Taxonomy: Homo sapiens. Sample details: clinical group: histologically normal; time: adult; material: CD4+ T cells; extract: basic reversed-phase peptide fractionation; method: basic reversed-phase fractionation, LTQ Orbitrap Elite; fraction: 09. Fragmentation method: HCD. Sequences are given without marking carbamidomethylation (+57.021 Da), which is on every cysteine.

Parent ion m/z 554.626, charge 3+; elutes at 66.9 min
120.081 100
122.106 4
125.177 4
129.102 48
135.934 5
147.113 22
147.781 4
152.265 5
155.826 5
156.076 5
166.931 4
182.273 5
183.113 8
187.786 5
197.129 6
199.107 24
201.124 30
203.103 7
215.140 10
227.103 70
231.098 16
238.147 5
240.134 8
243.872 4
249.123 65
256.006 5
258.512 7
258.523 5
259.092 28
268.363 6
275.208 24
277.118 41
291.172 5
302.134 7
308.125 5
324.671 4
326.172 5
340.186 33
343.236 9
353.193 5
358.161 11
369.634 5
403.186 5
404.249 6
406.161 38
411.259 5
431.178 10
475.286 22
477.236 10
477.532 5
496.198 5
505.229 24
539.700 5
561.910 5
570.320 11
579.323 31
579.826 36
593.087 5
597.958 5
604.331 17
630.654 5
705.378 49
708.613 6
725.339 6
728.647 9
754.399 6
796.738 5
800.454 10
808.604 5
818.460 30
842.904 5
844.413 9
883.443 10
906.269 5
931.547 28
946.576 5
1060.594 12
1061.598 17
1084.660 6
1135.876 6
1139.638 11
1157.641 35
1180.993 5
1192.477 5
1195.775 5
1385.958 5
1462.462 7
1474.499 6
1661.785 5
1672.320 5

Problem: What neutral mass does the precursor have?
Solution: Result 1660.856 Da; calc: (m/z − 1.00728) × 3.

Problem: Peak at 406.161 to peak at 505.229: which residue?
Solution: The spacing comes out at 99.068. That corresponds to valine (V), residue mass 99.068.

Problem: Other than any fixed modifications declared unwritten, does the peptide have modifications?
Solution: Modifications to report: none.

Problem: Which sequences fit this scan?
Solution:
1) FEEVPELLTEAEKK 0.99

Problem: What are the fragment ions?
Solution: 120.08 -> imm. F | 129.10 -> y1-H2O | 147.11 -> y1 | 197.13 -> int VP | 199.11 -> int PE-CO | 203.10 -> int TE-CO | 215.14 -> int LT | 227.10 -> int PE | 231.10 -> int TE | 238.15 -> y4++ | 249.12 -> a2 | 259.09 -> int EE | 275.21 -> y2 | 277.12 -> b2 | 302.13 -> int TEA | 326.17 -> int EVP | 340.19 -> int PEL | 353.19 -> y6++ | 358.16 -> int EEV | 404.25 -> y3 | 406.16 -> b3 | 431.18 -> int TEAE | 475.29 -> y4 | 477.24 -> a4 | 505.23 -> b4 | 570.32 -> y10-H2O++ | 579.32 -> y10++ | 579.83 -> y10++ 13C | 604.33 -> y5 | 705.38 -> y6 | 800.45 -> y7-H2O | 818.46 -> y7 | 844.41 -> b7 | 931.55 -> y8 | 1060.59 -> y9 | 1139.64 -> y10-H2O | 1157.64 -> y10

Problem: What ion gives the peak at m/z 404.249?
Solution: The ion y3 accounts for m/z 404.249: the last 3 residues (EKK), charge 1+.